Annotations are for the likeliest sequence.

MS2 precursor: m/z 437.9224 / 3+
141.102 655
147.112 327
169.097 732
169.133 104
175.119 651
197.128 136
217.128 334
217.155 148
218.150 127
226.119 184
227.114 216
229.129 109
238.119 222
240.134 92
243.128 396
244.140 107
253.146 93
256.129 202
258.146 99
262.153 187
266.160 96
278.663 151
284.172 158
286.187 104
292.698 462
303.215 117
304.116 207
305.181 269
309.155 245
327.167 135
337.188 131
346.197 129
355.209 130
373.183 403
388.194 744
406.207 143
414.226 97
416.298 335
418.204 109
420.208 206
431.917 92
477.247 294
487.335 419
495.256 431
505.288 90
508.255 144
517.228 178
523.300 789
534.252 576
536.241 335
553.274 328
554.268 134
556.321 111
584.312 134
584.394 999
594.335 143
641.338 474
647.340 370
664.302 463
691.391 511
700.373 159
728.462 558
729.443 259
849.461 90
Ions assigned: y5+ (584.39), b4+ (388.19), y1+ (175.12), b7+ (641.34), y5++ (292.70), y4+ (487.34), b5++ (243.13), y3+ (416.30), internal SPA-H2O (238.12), b2-NH3+ (227.11), internal SPA (256.13), b6+ (584.31), y2+ (303.22), a6+ (556.32), b2+ (244.14), y2-NH3+ (286.19), precursor-H2O+++ (431.92)
Proposed peptide: SRGSPVGSPALKR [99%]
PTMs: none | Precursor error: +2.7 ppm | Matched intensity: 33% | Bonds covered: 10 of 12 | Taxon: Bos taurus | Precursor neutral mass: 1310.745 Da | Order not shown by the fragments: S1-R2, G3-S4
Looks chimeric with: SREYQLNDSAK, 3+, precursor 437.55. Ions: y1+ (147.11), y2+ (218.15), y3+ (305.18), b3+ (373.18), y4+ (420.21), y5+ (534.25), y6+ (647.34), b5+ (664.30)

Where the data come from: Sample origin: Bos taurus. Recorded for this sample: material: anterior pituitary; time: 21 weeks of age. The protein sample was treated with trypsin for digestion. Spectra were recorded on Q Exactive HF using HCD fragmentation.